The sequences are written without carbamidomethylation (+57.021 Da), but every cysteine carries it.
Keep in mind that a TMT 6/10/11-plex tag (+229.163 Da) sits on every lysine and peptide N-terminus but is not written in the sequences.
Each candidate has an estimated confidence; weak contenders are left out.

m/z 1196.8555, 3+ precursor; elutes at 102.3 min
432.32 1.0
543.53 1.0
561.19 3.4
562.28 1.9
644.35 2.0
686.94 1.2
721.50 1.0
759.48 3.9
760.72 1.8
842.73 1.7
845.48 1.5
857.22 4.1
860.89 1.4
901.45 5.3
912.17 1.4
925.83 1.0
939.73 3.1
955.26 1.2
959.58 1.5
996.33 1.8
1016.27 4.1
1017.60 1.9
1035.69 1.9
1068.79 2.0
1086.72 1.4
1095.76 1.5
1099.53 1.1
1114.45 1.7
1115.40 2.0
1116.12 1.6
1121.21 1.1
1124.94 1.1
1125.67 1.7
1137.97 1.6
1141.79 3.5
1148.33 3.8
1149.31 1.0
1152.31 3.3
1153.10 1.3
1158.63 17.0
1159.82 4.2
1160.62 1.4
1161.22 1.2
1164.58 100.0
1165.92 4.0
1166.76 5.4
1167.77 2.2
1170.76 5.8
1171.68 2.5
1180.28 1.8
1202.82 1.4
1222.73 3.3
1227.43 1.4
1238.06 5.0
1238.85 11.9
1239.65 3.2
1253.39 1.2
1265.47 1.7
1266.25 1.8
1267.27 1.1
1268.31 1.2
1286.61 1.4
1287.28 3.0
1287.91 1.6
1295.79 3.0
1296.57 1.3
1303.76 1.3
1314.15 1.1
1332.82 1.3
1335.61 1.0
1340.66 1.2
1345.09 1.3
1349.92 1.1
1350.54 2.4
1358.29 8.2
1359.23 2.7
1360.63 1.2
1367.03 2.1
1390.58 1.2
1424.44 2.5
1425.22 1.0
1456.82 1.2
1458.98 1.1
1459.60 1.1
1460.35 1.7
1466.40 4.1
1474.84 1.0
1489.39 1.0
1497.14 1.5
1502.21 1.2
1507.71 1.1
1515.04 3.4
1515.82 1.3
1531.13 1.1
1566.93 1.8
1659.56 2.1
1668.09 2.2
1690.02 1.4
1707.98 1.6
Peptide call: ESES[Phospho]DQEPEEEIGMTSEKNPQDEQER (70%); or ES[Phospho]ESDQEPEEEIGMTSEKNPQDEQER (30%)
Protein: Isoform 3 of Ankyrin-2 (Ank2, Q8C8R3-3)
Position in protein: 587-612
Precursor neutral mass: 3587.545 Da
Fragment ions, assuming the first: {"y4": 561.19, "b5-H3PO4": 759.48, "b5": 857.22, "y14(2+)": 939.73, "b7-H3PO4": 1016.27, "p-H3PO4(3+)": 1164.58, "y19(2+)": 1238.06, "b18-H3PO4(2+)": 1238.85, "b19-H3PO4(2+)": 1295.79, "y21(2+)": 1367.03, "y22(2+)": 1424.44}

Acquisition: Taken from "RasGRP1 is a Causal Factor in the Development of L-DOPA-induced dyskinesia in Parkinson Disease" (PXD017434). Derived from Mus musculus. The sample: material: striatum; treatment: L-DOPA; extract: phosphopeptide enrichment (Fe-NTA). Proteins were cut into peptides with trypsin. The measurements used Orbitrap Fusion as the mass spectrometer and CID for fragmentation. Low-resolution MS/MS; allow 0.5 m/z on fragment masses.